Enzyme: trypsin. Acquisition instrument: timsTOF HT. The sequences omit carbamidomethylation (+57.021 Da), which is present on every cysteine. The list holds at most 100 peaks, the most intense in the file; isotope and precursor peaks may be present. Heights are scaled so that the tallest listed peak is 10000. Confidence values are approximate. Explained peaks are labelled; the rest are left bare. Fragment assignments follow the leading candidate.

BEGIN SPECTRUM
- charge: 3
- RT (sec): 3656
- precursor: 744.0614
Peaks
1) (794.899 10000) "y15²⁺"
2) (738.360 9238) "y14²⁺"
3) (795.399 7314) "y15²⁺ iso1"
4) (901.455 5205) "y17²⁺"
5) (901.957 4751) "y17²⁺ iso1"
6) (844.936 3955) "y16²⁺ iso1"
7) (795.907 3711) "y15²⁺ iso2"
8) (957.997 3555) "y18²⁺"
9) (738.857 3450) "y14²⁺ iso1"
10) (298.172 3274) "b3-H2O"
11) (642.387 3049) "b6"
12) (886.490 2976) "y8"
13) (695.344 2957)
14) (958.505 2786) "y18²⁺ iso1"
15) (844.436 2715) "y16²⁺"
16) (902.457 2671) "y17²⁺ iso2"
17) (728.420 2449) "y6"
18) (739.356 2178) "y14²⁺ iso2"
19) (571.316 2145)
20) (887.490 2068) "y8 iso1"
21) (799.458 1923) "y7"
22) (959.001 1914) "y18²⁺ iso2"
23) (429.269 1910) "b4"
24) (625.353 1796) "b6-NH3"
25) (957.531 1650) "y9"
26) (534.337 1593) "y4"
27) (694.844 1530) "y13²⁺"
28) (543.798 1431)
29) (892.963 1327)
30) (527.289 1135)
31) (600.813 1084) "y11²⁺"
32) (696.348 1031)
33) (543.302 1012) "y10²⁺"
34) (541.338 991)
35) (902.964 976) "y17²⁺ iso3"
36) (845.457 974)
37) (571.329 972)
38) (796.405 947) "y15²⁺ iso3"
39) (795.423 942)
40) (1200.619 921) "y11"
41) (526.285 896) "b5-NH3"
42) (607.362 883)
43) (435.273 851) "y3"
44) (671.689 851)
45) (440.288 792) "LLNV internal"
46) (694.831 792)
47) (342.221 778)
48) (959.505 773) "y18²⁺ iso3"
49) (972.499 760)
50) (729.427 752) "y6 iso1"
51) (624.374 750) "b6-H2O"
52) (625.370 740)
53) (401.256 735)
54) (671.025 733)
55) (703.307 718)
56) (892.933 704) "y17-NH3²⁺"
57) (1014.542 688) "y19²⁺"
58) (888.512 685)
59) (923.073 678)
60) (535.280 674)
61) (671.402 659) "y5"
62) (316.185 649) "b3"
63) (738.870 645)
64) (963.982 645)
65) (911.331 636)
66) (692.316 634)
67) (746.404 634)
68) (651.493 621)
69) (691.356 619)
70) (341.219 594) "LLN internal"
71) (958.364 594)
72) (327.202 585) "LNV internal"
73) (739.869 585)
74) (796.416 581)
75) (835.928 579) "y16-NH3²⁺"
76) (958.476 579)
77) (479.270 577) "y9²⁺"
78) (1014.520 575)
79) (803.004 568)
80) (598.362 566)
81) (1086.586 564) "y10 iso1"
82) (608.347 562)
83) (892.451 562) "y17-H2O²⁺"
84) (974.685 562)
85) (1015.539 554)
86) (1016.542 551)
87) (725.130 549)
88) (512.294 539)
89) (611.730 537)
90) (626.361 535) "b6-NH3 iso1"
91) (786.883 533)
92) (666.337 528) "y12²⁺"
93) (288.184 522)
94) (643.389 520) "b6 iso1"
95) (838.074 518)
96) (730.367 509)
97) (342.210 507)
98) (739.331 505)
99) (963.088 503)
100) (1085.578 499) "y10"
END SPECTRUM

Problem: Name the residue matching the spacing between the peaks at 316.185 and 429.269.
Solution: Gap 113.084: leucine or isoleucine (L/I), residue mass 113.084.

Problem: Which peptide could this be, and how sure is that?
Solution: TTLLNVISGMDQASAGHVFIR
Chance of being right: 99%